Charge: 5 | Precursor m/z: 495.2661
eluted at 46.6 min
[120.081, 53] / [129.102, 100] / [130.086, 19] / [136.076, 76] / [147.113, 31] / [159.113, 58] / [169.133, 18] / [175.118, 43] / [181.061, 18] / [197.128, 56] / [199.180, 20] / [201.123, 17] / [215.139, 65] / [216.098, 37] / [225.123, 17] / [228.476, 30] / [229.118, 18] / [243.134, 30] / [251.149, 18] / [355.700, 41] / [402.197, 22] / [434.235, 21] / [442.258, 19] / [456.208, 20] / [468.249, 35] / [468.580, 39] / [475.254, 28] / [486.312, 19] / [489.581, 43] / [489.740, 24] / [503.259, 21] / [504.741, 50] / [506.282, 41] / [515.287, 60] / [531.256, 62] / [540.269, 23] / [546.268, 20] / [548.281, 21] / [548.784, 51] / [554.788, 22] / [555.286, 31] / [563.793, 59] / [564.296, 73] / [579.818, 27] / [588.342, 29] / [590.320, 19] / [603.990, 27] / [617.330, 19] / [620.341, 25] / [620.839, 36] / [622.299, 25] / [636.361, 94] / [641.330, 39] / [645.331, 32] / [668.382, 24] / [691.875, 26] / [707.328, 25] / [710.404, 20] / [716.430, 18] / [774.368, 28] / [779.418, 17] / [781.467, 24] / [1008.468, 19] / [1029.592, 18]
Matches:
- EPKPNPPVLHIIEPHEVEQNR, probability 90%
Modifications: none | Chemical formula: C110H174N32O33 | Explained intensity: 13% | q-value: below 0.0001 | Measured neutral mass: 2471.294 Da | Stretches of unproven order: E1-P6, P7-I12, P14-H15, E18-N20
Identified fragments:
[120.081, 53] <n/a> / [129.102, 100] <n/a> / [130.086, 19] <n/a> / [136.076, 76] <n/a> / [147.113, 31] <n/a> / [159.113, 58] <n/a> / [169.133, 18] <n/a> / [175.118, 43] <y1> / [181.061, 18] <n/a> / [197.128, 56] <n/a> / [199.180, 20] <n/a> / [201.123, 17] <n/a> / [215.139, 65] <n/a> / [216.098, 37] <n/a> / [225.123, 17] <n/a> / [228.476, 30] <n/a> / [229.118, 18] <n/a> / [243.134, 30] <n/a> / [251.149, 18] <n/a> / [355.700, 41] <n/a> / [402.197, 22] <n/a> / [434.235, 21] <b4-18> / [442.258, 19] <n/a> / [456.208, 20] <n/a> / [468.249, 35] <n/a> / [468.580, 39] <n/a> / [475.254, 28] <n/a> / [486.312, 19] <n/a> / [489.581, 43] <n/a> / [489.740, 24] <n/a> / [503.259, 21] <n/a> / [504.741, 50] <y8^2> / [506.282, 41] <n/a> / [515.287, 60] <n/a> / [531.256, 62] <n/a> / [540.269, 23] <n/a> / [546.268, 20] <y4> / [548.281, 21] <b5-18> / [548.784, 51] <n/a> / [554.788, 22] <n/a> / [555.286, 31] <n/a> / [563.793, 59] <n/a> / [564.296, 73] <n/a> / [579.818, 27] <n/a> / [588.342, 29] <n/a> / [590.320, 19] <n/a> / [603.990, 27] <y15^3> / [617.330, 19] <n/a> / [620.341, 25] <n/a> / [620.839, 36] <n/a> / [622.299, 25] <n/a> / [636.361, 94] <n/a> / [641.330, 39] <n/a> / [645.331, 32] <y5> / [668.382, 24] <b12^2> / [691.875, 26] <n/a> / [707.328, 25] <n/a> / [710.404, 20] <n/a> / [716.430, 18] <n/a> / [774.368, 28] <y6> / [779.418, 17] <n/a> / [781.467, 24] <n/a> / [1008.468, 19] <y8> / [1029.592, 18] <n/a>

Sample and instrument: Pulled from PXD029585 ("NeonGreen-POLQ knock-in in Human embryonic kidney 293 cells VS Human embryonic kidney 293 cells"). Organism: Homo sapiens. Recorded for this sample: strain: HEK-293T; material: nuclear extract; extract: mNeonGreen-Trap immunoprecipitation. For digestion, trypsin was used. Setup: Orbitrap Exploris 480, HCD.